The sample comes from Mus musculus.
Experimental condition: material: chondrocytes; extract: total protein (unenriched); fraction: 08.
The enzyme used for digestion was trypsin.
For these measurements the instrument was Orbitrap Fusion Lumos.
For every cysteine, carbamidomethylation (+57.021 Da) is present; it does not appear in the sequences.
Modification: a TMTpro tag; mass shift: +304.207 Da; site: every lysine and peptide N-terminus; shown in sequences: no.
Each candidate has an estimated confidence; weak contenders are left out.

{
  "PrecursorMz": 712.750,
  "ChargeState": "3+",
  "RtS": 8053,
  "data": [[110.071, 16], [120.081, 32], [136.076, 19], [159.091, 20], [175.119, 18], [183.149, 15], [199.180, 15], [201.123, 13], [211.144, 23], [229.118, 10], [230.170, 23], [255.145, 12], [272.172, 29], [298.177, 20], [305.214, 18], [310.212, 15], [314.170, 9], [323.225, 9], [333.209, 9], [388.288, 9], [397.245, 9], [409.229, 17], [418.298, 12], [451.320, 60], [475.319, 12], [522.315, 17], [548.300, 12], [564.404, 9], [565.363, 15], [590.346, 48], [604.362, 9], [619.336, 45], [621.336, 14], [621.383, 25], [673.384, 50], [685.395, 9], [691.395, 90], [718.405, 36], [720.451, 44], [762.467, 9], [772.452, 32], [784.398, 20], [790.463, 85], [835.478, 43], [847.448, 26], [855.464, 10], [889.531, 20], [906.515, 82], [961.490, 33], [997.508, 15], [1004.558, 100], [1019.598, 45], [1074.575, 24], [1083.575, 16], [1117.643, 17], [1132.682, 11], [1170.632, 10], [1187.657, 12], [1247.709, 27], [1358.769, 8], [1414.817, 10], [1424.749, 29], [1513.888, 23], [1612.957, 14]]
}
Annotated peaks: 175.119 = y1 +R; 272.172 = y2 +P; 409.229 = y3 +H; 522.315 = y4 +L; 621.383 = y5 +V; 720.451 = y6 +V; 835.478 = y7 +D; 906.515 = y8 +A; 1019.598 = y9 +L; 1132.682 = y10 +L; 1247.709 = y11 +D; 475.319 = b2 +GL; 590.346 = b3 +D; 691.395 = b4 +T; 790.463 = b5 +V; 889.531 = b6 +V; 1004.558 = b7 +D; 1117.643 = b8 +L; 255.145 = y2-17; 604.362 = y5-17; 673.384 = b4-18; 772.452 = b5-18; 762.467 = a5; 201.123 = TV internal; 229.118 = LD internal; 314.170 = VVD internal; 110.071 = H immonium; 305.214 = intact tag
Hits:
#1 GLDTVVDLLADVVLHPR [0.98]
Modified residues: only the fixed ones
Formula: C90[13C]7H163N23[15N]2O28
Intensity explained: 57%
Backbone bonds with an ion: 15 of 16
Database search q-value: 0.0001
Protein match: Mitochondrial-processing peptidase subunit alpha (Pmpca, Q9DC61)
Neutral mass: 2135.228 Da
Residues whose order the peaks leave open: G1-L2